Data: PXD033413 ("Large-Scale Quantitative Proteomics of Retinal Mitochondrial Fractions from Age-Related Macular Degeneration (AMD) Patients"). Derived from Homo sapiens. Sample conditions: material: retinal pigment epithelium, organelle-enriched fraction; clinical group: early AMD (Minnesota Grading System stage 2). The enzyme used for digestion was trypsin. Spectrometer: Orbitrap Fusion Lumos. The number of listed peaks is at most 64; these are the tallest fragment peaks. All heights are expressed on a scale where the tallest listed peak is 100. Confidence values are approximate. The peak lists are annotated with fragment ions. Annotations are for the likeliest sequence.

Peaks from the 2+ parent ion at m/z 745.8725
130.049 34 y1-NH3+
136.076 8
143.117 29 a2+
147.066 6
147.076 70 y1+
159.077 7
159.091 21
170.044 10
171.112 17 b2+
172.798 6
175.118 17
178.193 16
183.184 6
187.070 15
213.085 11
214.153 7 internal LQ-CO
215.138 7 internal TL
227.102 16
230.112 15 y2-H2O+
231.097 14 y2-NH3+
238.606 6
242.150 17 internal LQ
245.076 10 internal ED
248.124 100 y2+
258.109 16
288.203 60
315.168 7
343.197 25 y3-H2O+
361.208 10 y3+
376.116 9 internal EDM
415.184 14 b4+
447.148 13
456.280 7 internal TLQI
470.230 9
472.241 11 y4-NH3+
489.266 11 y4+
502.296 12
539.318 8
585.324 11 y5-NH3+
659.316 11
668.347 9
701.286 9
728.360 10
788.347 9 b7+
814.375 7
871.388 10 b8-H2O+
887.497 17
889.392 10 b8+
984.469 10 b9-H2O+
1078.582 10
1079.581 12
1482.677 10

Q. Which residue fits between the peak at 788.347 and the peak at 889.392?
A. gap=101.045; residue=threonine (T); residue mass=101.048

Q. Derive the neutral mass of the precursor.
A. 1489.730 Da, where the mass equals 2 times (m/z − 1.00728).

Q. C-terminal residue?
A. Q (glutamine).

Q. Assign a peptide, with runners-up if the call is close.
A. AVEDMLETLQITQ
Probability correct: 0.99
Other possibilities: n/a

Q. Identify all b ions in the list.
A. b2, b4, b7 and b8.

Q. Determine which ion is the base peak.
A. The peak at m/z 248.124 comes from y2+, that is, the last 2 residues (TQ), charge 1+.